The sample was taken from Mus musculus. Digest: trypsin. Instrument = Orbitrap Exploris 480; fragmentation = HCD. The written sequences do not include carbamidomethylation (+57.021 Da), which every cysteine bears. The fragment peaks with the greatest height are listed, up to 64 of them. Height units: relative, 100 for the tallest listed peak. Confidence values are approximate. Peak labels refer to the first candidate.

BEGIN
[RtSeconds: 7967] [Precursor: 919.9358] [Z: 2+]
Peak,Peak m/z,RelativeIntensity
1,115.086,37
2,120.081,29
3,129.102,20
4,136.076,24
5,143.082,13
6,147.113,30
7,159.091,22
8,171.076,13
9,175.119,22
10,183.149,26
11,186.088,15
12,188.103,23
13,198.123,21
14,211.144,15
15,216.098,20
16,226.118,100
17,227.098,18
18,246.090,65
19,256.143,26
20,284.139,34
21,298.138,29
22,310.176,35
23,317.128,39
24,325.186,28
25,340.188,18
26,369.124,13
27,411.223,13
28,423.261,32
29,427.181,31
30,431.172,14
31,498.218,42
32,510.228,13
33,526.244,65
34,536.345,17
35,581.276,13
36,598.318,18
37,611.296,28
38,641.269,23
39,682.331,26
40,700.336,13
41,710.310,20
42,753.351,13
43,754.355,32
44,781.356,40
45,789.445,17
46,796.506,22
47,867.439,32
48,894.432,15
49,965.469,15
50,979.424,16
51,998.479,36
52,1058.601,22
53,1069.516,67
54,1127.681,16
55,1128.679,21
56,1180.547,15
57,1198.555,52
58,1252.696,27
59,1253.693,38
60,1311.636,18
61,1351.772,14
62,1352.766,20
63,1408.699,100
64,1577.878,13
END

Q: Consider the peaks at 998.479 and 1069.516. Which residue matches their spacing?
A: Measured gap 71.037 versus residue mass 71.037: a match to alanine (A).

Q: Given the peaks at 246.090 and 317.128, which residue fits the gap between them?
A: The difference is 71.038, which corresponds to alanine (A), residue mass 71.037.

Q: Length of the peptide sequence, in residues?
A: Peptide length = 16 residues.

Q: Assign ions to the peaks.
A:
ion	m/z
y12	1408.70
y9	1069.52
b2	246.09
y4	526.24
y10	1198.56
b3	317.13
y8	998.48
y7	867.44
y6	754.36
NPL internal	325.19
imm. Y	136.08
y5	641.27
y1	175.12
PLE internal	340.19
y11	1311.64
y10-H2O	1180.55
b4	431.17
PLEA internal	411.22

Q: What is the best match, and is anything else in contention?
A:
  MNANPLEAMLLDMGYR (prob. 99%)

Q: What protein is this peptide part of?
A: WD and tetratricopeptide repeats protein 1 (Wdtc1, Q80ZK9), residues 635 to 650.